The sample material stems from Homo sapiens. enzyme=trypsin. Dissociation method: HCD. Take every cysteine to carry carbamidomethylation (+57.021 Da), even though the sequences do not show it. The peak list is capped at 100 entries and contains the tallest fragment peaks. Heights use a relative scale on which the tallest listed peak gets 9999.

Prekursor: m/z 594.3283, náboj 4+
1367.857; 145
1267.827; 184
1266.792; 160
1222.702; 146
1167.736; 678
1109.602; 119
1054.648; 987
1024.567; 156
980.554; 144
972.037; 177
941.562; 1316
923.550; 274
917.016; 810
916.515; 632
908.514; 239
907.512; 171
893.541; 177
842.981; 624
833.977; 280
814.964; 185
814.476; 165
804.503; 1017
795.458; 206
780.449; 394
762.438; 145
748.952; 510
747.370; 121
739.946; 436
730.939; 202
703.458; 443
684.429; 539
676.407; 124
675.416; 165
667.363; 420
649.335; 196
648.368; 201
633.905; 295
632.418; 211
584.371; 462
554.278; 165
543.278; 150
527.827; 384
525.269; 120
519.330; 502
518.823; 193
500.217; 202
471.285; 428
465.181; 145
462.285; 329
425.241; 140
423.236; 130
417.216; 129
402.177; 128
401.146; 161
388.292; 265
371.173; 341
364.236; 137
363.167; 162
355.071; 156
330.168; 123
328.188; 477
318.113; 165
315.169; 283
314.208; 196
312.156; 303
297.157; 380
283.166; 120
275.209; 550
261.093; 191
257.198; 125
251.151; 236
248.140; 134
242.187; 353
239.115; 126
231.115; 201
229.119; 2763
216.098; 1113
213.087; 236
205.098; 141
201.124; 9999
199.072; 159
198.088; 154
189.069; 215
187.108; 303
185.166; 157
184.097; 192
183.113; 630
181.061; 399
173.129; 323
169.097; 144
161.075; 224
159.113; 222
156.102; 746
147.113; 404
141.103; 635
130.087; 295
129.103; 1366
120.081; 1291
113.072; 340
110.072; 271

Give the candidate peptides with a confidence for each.
DIVSQFGMETVILHTALMLKK
Conf.: 99%
Next best: none in contention

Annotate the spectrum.
110.07 = imm(H), 120.08 = imm(F), 129.10 = y1-H2O, 130.09 = y1-NH3, 147.11 = y1, 159.11 = int. VS-CO, 161.08 = int. GM-CO, 169.10 = int. VS-H2O, 187.11 = int. VS, 189.07 = int. GM, 198.09 = int. SQ-H2O, 201.12 = a2, 205.10 = int. FG, 216.10 = int. SQ, 229.12 = b2, 239.12 = int. HT, 242.19 = int. LK, 251.15 = int. LH, 257.20 = y2-H2O, 261.09 = int. ME, 275.21 = y2, 297.16 = int. VSQ-H2O, 312.16 = int. ETV-H2O, 314.21 = int. TVI, 315.17 = int. VSQ, 318.11 = int. GME, 328.19 = b3, 330.17 = int. ETV, 363.17 = int. SQF, 364.24 = int. ILH, 388.29 = y3, 417.22 = int. TALM, 423.24 = int. LHTA, 462.29 = y8-H2O 2+, 465.18 = int. FGME, 471.29 = y8 2+, 518.82 = y9-H2O 2+, 519.33 = y4, 525.27 = b5-H2O, 527.83 = y9 2+, 543.28 = b5, 584.37 = y10 2+, 632.42 = y5, 633.91 = y11 2+, 675.42 = y12-H2O 2+, 684.43 = y12 2+, 703.46 = y6, 739.95 = y13-H2O 2+, 747.37 = b7, 748.95 = y13 2+, 804.50 = y7, 814.48 = y14 2+, 833.98 = y15-H2O 2+, 842.98 = y15 2+, 907.51 = y16-H2O 2+, 916.52 = y16 2+, 917.02 = y16 2+ 13C, 923.55 = y8-H2O, 941.56 = y8, 972.04 = y17-NH3 2+, 1054.65 = y9, 1167.74 = y10, 1266.79 = y11, 1367.86 = y12